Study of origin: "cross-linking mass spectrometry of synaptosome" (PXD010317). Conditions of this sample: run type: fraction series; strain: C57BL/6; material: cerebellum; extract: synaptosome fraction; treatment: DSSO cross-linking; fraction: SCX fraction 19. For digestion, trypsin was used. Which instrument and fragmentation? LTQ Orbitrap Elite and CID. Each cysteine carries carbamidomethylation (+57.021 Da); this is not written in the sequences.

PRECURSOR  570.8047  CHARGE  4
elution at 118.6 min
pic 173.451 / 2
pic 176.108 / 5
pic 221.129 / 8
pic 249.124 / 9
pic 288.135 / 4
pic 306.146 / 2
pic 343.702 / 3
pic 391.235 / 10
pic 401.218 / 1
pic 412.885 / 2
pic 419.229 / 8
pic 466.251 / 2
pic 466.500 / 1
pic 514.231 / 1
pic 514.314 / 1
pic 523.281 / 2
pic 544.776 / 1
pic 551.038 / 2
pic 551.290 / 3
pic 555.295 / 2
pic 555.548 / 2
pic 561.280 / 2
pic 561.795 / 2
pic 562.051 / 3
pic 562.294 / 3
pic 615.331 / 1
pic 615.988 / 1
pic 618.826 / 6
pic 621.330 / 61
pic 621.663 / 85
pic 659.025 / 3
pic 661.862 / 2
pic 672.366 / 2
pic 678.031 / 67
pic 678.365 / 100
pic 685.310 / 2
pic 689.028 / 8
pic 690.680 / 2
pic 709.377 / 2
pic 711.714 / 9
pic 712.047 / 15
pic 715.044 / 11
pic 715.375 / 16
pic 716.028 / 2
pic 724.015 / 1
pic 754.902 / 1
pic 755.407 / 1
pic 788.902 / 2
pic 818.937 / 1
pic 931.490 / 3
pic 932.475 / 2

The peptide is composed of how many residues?
Its length is 20 residues.

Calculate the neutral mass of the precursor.
2279.190 Da, i.e. (m/z − 1.00728) × 4.

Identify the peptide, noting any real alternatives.
FTGLPQQWHSLLADTANRPK (0.99)

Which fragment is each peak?
221.129 = a2; 249.124 = b2; 288.135 = b3-H2O; 306.146 = b3; 343.702 = y6^2; 391.235 = a4; 401.218 = y7^2; 419.229 = b4; 514.314 = y4; 621.330 = y16^3; 621.663 = y16^3 isotope; 659.025 = y17^3; 661.862 = y12^2; 678.031 = y18^3; 678.365 = y18^3 isotope; 711.714 = y19^3; 712.047 = y19^3 isotope; 754.902 = y13^2; 755.407 = y13^2 isotope; 788.902 = b14-H2O^2; 818.937 = y14^2; 931.490 = y16^2

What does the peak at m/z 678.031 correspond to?
The peak at m/z 678.031 is assigned to y18^3, which represents the last 18 residues (GLPQQWHSLLADTANRPK), charge 3+.

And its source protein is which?
Serine/threonine-protein kinase PAK 5 (Pak5, Q8C015), residues 32 to 51.

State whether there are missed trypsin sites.
None were missed.